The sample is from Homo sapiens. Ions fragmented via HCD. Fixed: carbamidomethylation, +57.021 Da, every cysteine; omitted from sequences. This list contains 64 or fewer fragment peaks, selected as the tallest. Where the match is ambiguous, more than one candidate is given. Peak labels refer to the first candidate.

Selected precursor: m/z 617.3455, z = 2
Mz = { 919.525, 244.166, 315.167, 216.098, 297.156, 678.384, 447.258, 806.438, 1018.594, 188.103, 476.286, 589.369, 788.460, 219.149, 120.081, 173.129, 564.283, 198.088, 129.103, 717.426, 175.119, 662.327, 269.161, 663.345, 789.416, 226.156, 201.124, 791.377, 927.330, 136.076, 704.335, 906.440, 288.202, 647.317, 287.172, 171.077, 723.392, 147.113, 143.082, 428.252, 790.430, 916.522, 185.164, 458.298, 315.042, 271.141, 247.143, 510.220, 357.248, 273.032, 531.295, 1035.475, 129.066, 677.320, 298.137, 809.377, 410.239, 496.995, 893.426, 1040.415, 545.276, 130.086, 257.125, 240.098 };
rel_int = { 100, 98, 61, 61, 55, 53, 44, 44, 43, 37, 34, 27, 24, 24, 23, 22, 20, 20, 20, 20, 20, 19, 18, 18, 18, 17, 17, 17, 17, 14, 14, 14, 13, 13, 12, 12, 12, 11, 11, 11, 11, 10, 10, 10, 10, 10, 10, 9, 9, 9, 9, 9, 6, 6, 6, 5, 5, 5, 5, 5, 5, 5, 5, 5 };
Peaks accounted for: 147.11 [y1 +K], 244.17 [y2 +P], 357.25 [y3 +I], 458.30 [y4 +T], 678.38 [y6 +GY], 806.44 [y7 +Q], 919.53 [y8 +L], 1018.59 [y9 +V], 216.10 [b2 +NT], 315.17 [b3 +V], 428.25 [b4 +L], 129.10 [y1-H2O], 130.09 [y1-NH3], 226.16 [y2-H2O], 789.42 [y7-NH3], 198.09 [b2-H2O], 297.16 [b3-H2O], 298.14 [b3-NH3], 410.24 [b4-H2O], 188.10 [a2], 287.17 [a3], 173.13 [int. TV-CO], 201.12 [int. TV], 136.08 [imm(Y)]
Plausible peptides:
#1 NTVLQGYTIPK (99%)
Monoisotopic mass: 1232.6765 Da; Mass error: -0.0 ppm; Matched intensity: 57%; Protein match: Cytochrome P450 2U1 (CYP2U1, Q7Z449); Residues: 428-438; Species: Homo sapiens; Precursor neutral mass: 1232.676 Da